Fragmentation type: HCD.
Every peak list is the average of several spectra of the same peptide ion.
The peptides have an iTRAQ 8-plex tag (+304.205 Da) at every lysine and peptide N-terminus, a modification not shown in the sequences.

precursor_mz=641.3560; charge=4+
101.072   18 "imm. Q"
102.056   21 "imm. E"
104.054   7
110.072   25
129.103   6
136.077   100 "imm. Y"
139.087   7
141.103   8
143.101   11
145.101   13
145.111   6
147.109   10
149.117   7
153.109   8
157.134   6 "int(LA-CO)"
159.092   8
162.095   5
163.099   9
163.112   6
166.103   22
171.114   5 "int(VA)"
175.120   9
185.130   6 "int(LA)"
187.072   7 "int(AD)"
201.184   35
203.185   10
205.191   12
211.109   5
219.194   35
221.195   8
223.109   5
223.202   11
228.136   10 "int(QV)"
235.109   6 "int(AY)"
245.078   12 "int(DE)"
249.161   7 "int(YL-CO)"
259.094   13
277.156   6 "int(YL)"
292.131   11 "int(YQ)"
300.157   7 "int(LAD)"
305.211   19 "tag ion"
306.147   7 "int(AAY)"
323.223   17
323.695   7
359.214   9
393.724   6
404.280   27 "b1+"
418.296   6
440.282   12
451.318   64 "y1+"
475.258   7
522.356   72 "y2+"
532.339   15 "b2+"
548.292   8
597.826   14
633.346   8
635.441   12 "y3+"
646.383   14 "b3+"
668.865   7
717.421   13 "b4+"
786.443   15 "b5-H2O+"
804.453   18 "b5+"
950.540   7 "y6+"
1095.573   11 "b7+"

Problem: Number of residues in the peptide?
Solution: It contains 18 residues.

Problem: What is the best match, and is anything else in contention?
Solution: VQNASYQVAAYLADEIAK
Estimated confidence: almost certain, 99%

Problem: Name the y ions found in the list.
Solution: y1, y2, y3 and y6.

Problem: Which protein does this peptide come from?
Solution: Glutamate decarboxylase alpha (gadA, P69908), residues 342 to 359; number of other genes with the same peptide: 1.

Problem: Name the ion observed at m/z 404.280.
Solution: The ion b1+ accounts for m/z 404.280: the first residue (V), charge 1+.